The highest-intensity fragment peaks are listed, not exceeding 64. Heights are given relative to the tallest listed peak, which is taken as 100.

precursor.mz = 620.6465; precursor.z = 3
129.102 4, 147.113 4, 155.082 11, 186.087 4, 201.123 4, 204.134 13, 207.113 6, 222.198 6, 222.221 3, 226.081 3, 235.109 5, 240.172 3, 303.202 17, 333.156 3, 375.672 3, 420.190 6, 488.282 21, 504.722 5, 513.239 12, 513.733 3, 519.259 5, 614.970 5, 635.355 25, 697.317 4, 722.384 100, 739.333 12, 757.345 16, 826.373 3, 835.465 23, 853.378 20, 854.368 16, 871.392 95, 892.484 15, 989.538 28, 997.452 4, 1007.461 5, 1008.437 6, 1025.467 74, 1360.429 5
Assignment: ENVREENPGISFGQVGK, almost certain
Formula: C79H126N24O28; Precursor error: +0.2 ppm; Share of listed intensity explained: 93%; Bonds covered: 10 of 16; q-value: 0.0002; From protein: Non-histone chromosomal protein 6 (BJF96_g7740, A0A444RY66); Organism: Verticillium dahliae; Measured neutral mass: 1858.918 Da; Residues the ladder does not order: E1-E6, G13-Q14
Fragment annotation:
129.10 → y1-H2O
147.11 → y1
155.08 → int(PG)
186.09 → int(GQ)
201.12 → int(IS)
204.13 → y2
207.11 → int(SF-CO)
226.08 → b2-H2O
235.11 → int(SF)
303.20 → y3
333.16 → int(FGQ)
420.19 → int(SFGQ)
488.28 → y5
504.72 → b9-NH3(2+)
513.24 → b9(2+)
614.97 → p-NH3(3+)
635.36 → y6
722.38 → y7
739.33 → b6-H2O
757.35 → b6
835.47 → y8
853.38 → b7-H2O
854.37 → b7-NH3
871.39 → b7
892.48 → y9
989.54 → y10
1007.46 → b9-H2O
1008.44 → b9-NH3
1025.47 → b9

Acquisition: organism=Verticillium dahliae JR2. Sample conditions: strain: JR2; material: mycelium; medium: potato dextrose medium; time: 72 h growth; extract: GFP-Trap affinity pull-down. Protease used: trypsin. The instrument was Q Exactive HF. Fragment peaks have been charge-reduced to 1+ wherever their charge could be determined.